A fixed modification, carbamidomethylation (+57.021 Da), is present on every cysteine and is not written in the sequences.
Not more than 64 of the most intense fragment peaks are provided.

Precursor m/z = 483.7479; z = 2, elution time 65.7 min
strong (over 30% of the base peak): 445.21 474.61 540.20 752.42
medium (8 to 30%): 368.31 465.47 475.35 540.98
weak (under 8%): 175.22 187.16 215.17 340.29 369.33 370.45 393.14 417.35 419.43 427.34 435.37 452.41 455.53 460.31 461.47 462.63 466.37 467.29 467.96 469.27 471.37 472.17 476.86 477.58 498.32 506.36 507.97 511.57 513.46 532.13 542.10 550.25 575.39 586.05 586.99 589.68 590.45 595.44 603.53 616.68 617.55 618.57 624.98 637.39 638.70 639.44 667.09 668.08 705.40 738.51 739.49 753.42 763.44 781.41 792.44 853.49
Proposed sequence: LTDSDFIR 0.99
Molecular formula: C42H67N11O15 | Mass error: -0.6 ppm | Matched intensity: 27% | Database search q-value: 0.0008 | Neutral mass: 965.481 Da
Marked peaks:
175.22  y1
435.37  y3
550.25  y4
637.39  y5
752.42  y6
853.49  y7
215.17  b2
792.44  b7
187.16  a2
474.61  p-18^2
753.42  y6+i

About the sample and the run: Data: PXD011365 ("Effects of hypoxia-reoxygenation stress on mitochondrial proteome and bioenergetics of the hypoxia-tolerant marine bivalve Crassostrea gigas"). The specimen is from Magallana gigas. Recorded for this sample: material: gill mitochondria; extract: phosphoprotein-enriched mitochondrial proteins. Protease used: trypsin. Fragmentation | CID. MS2 resolution: low (0.5 m/z tolerance).